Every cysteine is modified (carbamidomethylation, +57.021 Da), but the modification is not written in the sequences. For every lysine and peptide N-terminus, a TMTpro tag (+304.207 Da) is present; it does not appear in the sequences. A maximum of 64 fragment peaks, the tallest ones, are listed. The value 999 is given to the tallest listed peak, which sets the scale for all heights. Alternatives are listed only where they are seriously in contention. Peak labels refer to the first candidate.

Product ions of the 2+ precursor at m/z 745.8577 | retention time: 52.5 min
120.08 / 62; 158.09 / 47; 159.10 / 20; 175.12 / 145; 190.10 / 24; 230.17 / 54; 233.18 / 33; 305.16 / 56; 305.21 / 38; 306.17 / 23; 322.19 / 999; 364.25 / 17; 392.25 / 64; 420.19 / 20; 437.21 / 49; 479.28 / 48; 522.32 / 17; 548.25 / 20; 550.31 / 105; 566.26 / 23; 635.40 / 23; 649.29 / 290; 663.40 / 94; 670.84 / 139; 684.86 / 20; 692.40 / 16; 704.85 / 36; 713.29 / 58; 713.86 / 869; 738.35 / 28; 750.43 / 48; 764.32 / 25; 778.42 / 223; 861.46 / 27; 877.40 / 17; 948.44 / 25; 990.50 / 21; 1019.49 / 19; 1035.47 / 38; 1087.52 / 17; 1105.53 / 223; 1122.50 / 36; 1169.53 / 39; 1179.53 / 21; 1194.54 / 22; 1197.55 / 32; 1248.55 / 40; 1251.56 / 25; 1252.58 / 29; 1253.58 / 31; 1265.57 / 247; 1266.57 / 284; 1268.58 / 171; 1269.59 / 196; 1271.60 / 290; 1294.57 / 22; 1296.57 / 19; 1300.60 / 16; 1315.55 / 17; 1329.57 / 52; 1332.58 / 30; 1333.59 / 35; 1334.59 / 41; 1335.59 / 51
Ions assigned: 175.12: y1, 322.19: y2, 437.21: y3, 566.26: y4, 713.29: y5, 392.25: b1, 479.28: b2, 550.31: b3, 663.40: b4, 778.42: b5, 1169.53: b8, 158.09: y1-17, 305.16: y2-17, 420.19: y3-17, 548.25: y4-18, 649.29: y5-64, 764.32: y6-64, 877.40: y7-64, 948.44: y8-64, 1035.47: y9-64, 861.46: b6-64, 990.50: b7-64, 1105.53: b8-64, 364.25: a1, 522.32: a3, 635.40: a4, 750.43: a5, 713.86: prec-64^2, 120.08: immonium F, 305.21: cleaved tag
Best candidate: SSALDM[+15.9949]EN[+0.9840]FR (confidence 99%)
Calculated monoisotopic mass: 1489.7043 Da
Mass error: -2.3 ppm
Intensity explained: 64%
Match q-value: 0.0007
Source protein: Inter-alpha-trypsin inhibitor heavy chain H2 (ITIH2, P19823)

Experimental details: Species of origin: Homo sapiens. The sample was digested using trypsin. The fragmentation method was HCD, and the measurements were made on Orbitrap Exploris 480.